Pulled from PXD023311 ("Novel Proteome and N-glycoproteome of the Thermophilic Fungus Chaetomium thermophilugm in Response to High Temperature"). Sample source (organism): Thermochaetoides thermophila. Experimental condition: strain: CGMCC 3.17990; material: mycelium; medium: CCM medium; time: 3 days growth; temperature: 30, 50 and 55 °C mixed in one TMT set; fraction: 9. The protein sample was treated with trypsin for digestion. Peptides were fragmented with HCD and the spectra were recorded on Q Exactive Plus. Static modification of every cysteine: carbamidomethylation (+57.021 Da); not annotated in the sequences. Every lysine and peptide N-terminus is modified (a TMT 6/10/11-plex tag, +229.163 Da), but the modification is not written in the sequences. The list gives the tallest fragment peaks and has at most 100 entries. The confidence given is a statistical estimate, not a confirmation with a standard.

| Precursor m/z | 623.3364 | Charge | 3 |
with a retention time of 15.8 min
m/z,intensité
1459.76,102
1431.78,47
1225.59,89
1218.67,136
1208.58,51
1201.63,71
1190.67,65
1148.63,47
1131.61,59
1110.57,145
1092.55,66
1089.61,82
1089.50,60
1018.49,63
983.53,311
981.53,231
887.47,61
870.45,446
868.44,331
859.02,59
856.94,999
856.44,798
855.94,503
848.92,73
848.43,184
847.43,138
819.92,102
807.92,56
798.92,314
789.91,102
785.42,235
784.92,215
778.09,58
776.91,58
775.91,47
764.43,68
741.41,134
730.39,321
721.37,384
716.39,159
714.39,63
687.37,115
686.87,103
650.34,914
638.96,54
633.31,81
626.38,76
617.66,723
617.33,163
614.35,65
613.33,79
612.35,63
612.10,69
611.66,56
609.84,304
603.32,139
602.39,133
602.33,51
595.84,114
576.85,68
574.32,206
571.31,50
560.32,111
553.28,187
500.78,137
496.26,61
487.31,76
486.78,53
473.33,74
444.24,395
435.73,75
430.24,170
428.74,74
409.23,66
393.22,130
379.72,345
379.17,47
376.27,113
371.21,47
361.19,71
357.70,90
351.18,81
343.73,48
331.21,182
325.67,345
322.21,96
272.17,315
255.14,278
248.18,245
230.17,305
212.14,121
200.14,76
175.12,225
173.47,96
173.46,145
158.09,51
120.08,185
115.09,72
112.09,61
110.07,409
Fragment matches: 175.12 [y(1) +R] | 272.17 [y(2) +P] | 409.23 [y(3) +H] | 496.26 [y(4) +S] | 553.28 [y(5) +G] | 650.34 [y(6) +P] | 325.67 [y(6)++] | 721.37 [y(7) +A] | 361.19 [y(7)++] | 868.44 [y(8) +F] | 981.53 [y(9) +L] | 1110.57 [y(10) +E] | 1225.59 [y(11) +D] | 487.31 [b(3) +SGL] | 322.21 [b(4)++ +R] | 379.72 [b(5)++ +D] | 887.47 [b(6) +E] | 444.24 [b(6)++] | 500.78 [b(7)++ +L] | 574.32 [b(8)++ +F] | 1218.67 [b(9) +A] | 609.84 [b(9)++] | 686.87 [b(11)++ +PG] | 1459.76 [b(12) +S] | 730.39 [b(12)++] | 798.92 [b(13)++ +H] | 158.09 [y(1)-NH3] | 255.14 [y(2)-NH3] | 633.31 [y(6)-NH3] | 1092.55 [y(10)-H2O] | 626.38 [b(4)-NH3] | 741.41 [b(5)-NH3] | 371.21 [b(5)-NH3++] | 870.45 [b(6)-NH3] | 435.73 [b(6)-NH3++] | 983.53 [b(7)-NH3] | 1201.63 [b(9)-NH3] | 789.91 [b(13)-H2O++] | 1190.67 [a(9)] | 1431.78 [a(12)] | 617.33 [prec-H2O+++] | 617.66 [prec-NH3+++] | 379.17 [int(PGSH)] | 110.07 [imm. H] | 112.09 [imm. R-NH3] | 120.08 [imm. F] | 230.17 [tag ion] | 687.37 [b(11)++ iso1]
Top candidate: SGLRDELFAPGSHPR
Certainty: 99%
Chemical formula: C79[13C]4H131N24[15N]O24
Monoisotopic mass: 1866.9903 Da
Explained intensity: 58%
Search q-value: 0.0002
From protein: Putative cytochrome c oxidase assembly protein (CTHT_0043040, G0SAP7)
Residues: 233-247
Organism: Chaetomium thermophilum
Stretches of unproven order: S1-L3